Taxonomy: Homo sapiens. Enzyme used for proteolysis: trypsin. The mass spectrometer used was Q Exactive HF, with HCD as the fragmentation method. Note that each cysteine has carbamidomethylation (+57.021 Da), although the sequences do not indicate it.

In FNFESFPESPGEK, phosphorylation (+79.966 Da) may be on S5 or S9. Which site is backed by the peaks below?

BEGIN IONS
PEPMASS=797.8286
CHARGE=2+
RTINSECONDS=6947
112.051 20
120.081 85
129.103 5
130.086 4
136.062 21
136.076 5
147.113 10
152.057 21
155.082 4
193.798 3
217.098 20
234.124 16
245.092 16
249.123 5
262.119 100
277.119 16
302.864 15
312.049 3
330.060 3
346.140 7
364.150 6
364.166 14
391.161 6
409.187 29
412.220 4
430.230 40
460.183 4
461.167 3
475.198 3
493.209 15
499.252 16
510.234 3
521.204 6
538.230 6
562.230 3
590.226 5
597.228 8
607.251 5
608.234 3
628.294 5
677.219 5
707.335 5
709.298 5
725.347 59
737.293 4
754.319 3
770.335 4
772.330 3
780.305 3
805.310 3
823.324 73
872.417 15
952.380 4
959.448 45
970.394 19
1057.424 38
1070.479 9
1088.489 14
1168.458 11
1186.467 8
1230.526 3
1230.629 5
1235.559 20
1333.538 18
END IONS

Assigned site S9: FNFESFPES(ph)PGEK. Putting the modification on S9 matches y5 at 597.228, y7 at 823.324 and y8 at 970.394; putting it on S5 does not.

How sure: confident, 99%
Labelled peaks: 147.11 y1 +K | 430.23 y4 +PGE | 597.23 y5 +S(ph) | 823.32 y7 +PE | 970.39 y8 +F | 1057.42 y9 +S | 1186.47 y10 +E | 1333.54 y11 +F | 262.12 b2 +FN | 409.19 b3 +F | 538.23 b4 +E | 772.33 b6 +SF | 129.10 y1-H2O | 130.09 y1-NH3 | 412.22 y4-H2O | 499.25 y5-H3PO4 | 628.29 y6-H3PO4 | 725.35 y7-H3PO4 | 805.31 y7-H2O | 872.42 y8-H3PO4 | 952.38 y8-H2O | 959.45 y9-H3PO4 | 1088.49 y10-H3PO4 | 1168.46 y10-H2O | 1235.56 y11-H3PO4 | 245.09 b2-NH3 | 521.20 b4-NH3 | 607.25 b5-H2O | 608.23 b5-NH3 | 754.32 b6-H2O | 234.12 a2 | 510.23 a4 | 155.08 internal PG | 249.12 internal FE-CO | 277.12 internal FE | 346.14 internal FES-H2O | 364.15 internal FES | 391.16 internal NFE | 677.22 internal PES(ph)PGE | 120.08 imm F